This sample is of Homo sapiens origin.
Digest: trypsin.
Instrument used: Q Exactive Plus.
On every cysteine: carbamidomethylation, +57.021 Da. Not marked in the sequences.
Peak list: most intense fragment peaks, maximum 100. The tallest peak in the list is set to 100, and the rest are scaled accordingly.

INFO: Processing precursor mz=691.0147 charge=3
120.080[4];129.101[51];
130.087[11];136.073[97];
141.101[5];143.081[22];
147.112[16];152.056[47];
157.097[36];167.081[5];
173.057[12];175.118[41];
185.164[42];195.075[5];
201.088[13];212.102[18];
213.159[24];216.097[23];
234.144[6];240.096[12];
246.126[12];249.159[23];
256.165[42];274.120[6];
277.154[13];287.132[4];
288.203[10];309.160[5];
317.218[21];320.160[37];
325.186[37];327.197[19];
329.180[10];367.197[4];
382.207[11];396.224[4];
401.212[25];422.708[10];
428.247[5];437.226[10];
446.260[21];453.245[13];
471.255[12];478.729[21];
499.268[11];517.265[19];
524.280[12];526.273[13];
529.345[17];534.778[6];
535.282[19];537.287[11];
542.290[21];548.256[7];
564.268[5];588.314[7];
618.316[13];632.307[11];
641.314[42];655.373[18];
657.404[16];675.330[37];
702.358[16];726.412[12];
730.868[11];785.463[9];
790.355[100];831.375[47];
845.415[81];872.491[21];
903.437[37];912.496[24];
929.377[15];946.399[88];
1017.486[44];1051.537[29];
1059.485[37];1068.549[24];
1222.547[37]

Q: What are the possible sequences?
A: AALASQIAAEQNLDNDEGLK, 0.99

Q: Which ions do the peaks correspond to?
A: 129.101: y1-H2O, 130.087: y1-NH3, 143.081: b2, 147.112: y1, 256.165: b3, 287.132: int ASQ, 317.218: y3, 327.197: b4, 329.180: int SQI, 396.224: b5-H2O, 428.247: y4-H2O, 446.260: y4, 524.280: b6-H2O, 542.290: b6, 564.268: y10-H2O^2, 655.373: b7, 675.330: y6, 726.412: b8, 790.355: y7, 903.437: y8, 1017.486: y9

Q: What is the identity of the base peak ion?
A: Assignment for m/z 790.355: y7, i.e. the last 7 residues (DNDEGLK), charge 1+.

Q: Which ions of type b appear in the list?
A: b2, b3, b4, b6, b7 and b8.

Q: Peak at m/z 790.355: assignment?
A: For m/z 790.355, the assignment is y7: the last 7 residues (DNDEGLK), charge 1+.